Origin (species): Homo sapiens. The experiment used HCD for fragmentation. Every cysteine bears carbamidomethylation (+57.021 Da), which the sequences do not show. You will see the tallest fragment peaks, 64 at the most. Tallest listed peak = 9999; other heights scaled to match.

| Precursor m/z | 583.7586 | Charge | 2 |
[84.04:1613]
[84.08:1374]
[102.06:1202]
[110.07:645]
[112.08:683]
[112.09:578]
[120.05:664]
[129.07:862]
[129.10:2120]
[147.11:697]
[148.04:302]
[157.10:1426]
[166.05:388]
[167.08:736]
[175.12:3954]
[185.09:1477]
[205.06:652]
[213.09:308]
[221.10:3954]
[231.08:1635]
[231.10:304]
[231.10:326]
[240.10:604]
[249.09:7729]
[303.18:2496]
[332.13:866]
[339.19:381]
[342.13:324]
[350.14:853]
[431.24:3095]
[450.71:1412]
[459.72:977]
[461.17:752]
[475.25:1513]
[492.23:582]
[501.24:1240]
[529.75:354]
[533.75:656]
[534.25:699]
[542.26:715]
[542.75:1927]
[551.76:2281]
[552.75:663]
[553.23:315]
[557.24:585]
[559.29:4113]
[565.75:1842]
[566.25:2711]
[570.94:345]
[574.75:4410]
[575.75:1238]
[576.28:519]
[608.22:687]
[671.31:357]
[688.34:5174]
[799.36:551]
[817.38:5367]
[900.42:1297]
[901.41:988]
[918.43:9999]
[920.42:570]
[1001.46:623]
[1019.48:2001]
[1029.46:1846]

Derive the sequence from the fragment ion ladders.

Taking the precursor at m/z 583.7586 with its charge of 2+, we get a neutral mass of 1165.503 Da.

y series, C-terminal residue first, counted from water plus a proton (19.018):
y1 175.12: +156.10 = R
y2 303.18: +128.06 = Q
y3 431.24: +128.06 = Q
y4 559.29: +128.05 = Q
y5 688.34: +129.05 = E
y6 817.38: +129.04 = E
y7 918.43: +101.05 = T
y8 1019.48: +101.05 = T
Last y ion to MH+: 147.03 = M(+15.99)

b series, reading in from the N-terminus, initial value a proton (1.007):
b2 249.09: +248.08 = possibly M(+15.99) + T (order not shown)
b3 350.14: +101.05 = T
b5 608.22: +258.08 = possibly E + E

The spectrum matches M[Oxidation]TTEEQQQR, whose calculated mass is 1165.503 Da.

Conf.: 99%
Ion assignments:
| m/z | ion |
|---|---|
| 84.04 | imm E-H2O |
| 102.06 | imm E |
| 112.09 | imm R-NH3 |
| 120.05 | a1 |
| 175.12 | y1 |
| 185.09 | b2-CH4SO |
| 213.09 | int(TE-H2O) |
| 221.10 | a2 |
| 231.08 | b2-H2O |
| 231.10 | int(TE) |
| 249.09 | b2 |
| 303.18 | y2 |
| 332.13 | b3-H2O |
| 350.14 | b3 |
| 431.24 | y3 |
| 450.71 | y7-H2O++ |
| 459.72 | y7++ |
| 461.17 | b4-H2O |
| 501.24 | y8-H2O++ |
| 542.26 | y4-NH3 |
| 551.76 | prec-CH4SO++ |
| 559.29 | y4 |
| 574.75 | prec-H2O++ |
| 608.22 | b5 |
| 671.31 | y5-NH3 |
| 688.34 | y5 |
| 817.38 | y6 |
| 900.42 | y7-H2O |
| 901.41 | y7-NH3 |
| 918.43 | y7 |
| 1001.46 | y8-H2O |
| 1019.48 | y8 |